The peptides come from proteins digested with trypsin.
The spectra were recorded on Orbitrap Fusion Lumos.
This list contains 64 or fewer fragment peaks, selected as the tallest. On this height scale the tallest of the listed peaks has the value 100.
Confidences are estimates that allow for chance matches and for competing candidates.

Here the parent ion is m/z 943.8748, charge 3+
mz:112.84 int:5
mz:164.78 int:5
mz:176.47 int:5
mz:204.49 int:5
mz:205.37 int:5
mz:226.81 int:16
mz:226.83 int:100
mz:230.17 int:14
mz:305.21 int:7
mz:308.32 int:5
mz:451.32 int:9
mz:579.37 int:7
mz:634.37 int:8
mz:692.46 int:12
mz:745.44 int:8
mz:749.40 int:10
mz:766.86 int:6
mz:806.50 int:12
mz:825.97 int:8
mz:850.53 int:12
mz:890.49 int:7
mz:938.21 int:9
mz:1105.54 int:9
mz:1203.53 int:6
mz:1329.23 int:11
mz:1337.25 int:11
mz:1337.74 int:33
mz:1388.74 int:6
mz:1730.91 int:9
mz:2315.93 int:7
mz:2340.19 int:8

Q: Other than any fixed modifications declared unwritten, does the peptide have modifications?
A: Yes, the peptide is modified: a TMTpro tag on the N-terminus, a TMTpro tag on K10 and a TMTpro tag on K18.

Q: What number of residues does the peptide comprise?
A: 18 residues.

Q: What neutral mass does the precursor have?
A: Multiplying (m/z − 1.00728) by 3 gives a neutral mass of 2828.603 Da.

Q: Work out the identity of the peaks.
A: tag ion (305.21), y1 (451.32), y2 (579.37), b3 (634.37), y3 (692.46), b4 (749.40), y9²⁺ (806.50), b10²⁺ (825.97), y5 (850.53), b11²⁺ (890.49), prec-NH3³⁺ (938.21), b8 (1105.54)

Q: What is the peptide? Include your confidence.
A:
- [TMTpro]-SLEDNGNAIK[TMTpro]ESISALQK[TMTpro]: 0.99

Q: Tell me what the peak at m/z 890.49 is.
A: The m/z 890.49 peak is b11²⁺, meaning the first 11 residues (SLEDNGNAIKE), charge 2+.